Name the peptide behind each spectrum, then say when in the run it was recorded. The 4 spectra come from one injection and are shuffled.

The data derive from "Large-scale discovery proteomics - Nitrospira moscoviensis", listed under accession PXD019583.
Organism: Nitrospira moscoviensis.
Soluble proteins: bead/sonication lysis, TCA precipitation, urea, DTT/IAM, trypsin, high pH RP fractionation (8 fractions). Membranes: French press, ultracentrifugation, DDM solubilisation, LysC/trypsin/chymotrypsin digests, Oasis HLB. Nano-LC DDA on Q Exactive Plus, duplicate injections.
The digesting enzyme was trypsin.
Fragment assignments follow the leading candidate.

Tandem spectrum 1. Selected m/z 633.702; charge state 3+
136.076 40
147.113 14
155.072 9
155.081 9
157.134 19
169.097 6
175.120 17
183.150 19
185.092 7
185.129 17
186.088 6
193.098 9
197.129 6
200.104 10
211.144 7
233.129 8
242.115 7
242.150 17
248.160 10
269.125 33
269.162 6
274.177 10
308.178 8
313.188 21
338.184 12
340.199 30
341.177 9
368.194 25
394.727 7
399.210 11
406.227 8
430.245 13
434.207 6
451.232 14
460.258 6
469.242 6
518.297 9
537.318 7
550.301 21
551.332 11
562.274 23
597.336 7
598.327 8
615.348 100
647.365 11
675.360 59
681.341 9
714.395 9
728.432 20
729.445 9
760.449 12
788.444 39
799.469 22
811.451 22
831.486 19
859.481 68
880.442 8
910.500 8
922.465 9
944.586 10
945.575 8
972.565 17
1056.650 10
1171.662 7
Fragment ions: 147.113 y1; 248.160 y2; 518.297 y5; 615.348 y6; 308.178 y6^2+; 728.432 y7; 799.469 y8; 399.210 b3; 562.274 b4; 675.360 b5; 338.184 b5^2+; 788.444 b6; 394.727 b6^2+; 859.481 b7; 430.245 b7^2+; 972.565 b8; 1171.662 b10; 597.336 y6-H2O; 598.327 y6-NH3; 910.500 y9-NH3; 647.365 a5; 760.449 a6; 831.486 a7; 155.081 int(PG); 157.134 int(IA-CO); 183.150 int(LP-CO); 185.129 int(IA); 200.104 int(QA); 211.144 int(LP); 242.150 int(LQ); 269.125 int(PGN); 313.188 int(ALQ); 368.194 int(PGNV); 469.242 int(PGNVT); 136.076 Imm-Y
Peptide call: RNQYLIALQALPGNVTK 99%
RT (min): 28.7

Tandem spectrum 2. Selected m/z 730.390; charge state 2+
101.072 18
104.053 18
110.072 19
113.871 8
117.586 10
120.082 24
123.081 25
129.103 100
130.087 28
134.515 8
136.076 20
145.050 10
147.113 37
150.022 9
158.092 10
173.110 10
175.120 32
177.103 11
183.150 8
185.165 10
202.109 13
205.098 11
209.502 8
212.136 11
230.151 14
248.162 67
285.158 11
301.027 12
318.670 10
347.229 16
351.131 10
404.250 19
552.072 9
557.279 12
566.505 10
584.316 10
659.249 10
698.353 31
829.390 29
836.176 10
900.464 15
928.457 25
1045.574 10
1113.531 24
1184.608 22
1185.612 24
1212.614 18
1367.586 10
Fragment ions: 147.113 y1; 248.162 y2; 347.229 y3; 404.250 y4; 584.316 b5; 698.353 b6; 829.390 b7; 928.457 b8; 1113.531 b10; 557.279 b10^2+; 1212.614 b11; 129.103 y1-H2O; 130.087 y1-NH3; 230.151 y2-H2O; 285.158 int(VQG); 101.072 Imm-Q; 104.053 Imm-M
Peptide call: RAELNNMVQGVTK 99%
RT (min): 15.9

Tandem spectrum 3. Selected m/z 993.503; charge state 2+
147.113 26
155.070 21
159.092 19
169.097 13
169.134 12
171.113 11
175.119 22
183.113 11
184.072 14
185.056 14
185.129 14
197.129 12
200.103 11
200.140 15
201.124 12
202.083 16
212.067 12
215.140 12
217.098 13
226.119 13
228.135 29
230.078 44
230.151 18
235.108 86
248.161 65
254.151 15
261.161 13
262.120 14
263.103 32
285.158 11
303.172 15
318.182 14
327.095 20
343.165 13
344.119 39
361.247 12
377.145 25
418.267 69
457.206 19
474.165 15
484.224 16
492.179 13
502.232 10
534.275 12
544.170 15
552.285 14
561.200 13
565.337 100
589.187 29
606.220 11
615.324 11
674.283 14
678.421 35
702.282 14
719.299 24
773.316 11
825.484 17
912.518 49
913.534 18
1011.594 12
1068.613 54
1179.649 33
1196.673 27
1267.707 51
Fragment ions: 147.113 y1; 248.161 y2; 361.247 y3; 418.267 y4; 565.337 y5; 678.421 y6; 825.484 y7; 912.518 y8; 1011.594 y9; 1068.613 y10; 1196.673 y11; 1267.707 y12; 263.103 b2; 377.145 b3; 492.179 b4; 606.220 b5; 719.299 b6; 230.151 y2-H2O; 1179.649 y11-NH3; 474.165 b4-H2O; 589.187 b5-NH3; 702.282 b6-NH3; 773.316 b7-NH3; 235.108 a2; 171.113 int(GI); 185.129 int(LA); 197.129 int(IT-H2O); 200.103 int(AQ); 200.140 int(NL-CO); 202.083 int(NN(+0.98)-CO); 215.140 int(IT); 228.135 int(NL); 230.078 int(NN(+0.98)); 261.161 int(FI); 262.120 int(FN); 285.158 int(QGV); 318.182 int(IFG); 343.165 int(N(+0.98)NL); 344.119 int(NN(+0.98)N); 457.206 int(NN(+0.98)NL)
Peptide call: DFNN(+0.98)NLAQGVSFIFGITK 85% or DFNNN(+0.98)LAQGVSFIFGITK 10%
RT (min): 41.1

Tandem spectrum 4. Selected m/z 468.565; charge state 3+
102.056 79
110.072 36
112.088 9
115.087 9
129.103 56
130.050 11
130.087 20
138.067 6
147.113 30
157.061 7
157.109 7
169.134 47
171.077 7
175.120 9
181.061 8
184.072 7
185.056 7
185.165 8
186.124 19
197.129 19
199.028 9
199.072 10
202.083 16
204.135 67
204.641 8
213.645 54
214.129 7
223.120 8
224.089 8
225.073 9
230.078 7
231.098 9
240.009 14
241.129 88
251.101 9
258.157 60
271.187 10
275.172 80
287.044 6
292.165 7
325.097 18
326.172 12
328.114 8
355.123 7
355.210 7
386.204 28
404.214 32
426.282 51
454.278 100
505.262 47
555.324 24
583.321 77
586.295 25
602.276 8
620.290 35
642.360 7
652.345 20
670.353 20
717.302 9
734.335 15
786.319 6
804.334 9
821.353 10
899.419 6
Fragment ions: 147.113 y1; 204.135 y2; 275.172 y3; 404.214 y4; 505.262 y5; 620.290 y6; 734.335 y7; 258.157 b2; 355.210 b3; 454.278 b4; 583.321 b5; 292.165 b5^2+; 670.353 b6; 899.419 b8; 129.103 y1-H2O; 130.087 y1-NH3; 186.124 y2-H2O; 386.204 y4-H2O; 602.276 y6-H2O; 717.302 y7-NH3; 804.334 y8-NH3; 241.129 b2-NH3; 652.345 b6-H2O; 426.282 a4; 555.324 a5; 642.360 a6; 169.134 int(PV-CO); 184.072 int(SN-H2O); 197.129 int(PV); 202.083 int(SN); 230.078 int(ND); 231.098 int(TE); 326.172 int(PVE); 102.056 Imm-E; 112.088 Imm-R-NH3
Peptide call: TRPVESNDTEAGK 99%
RT (min): 3.8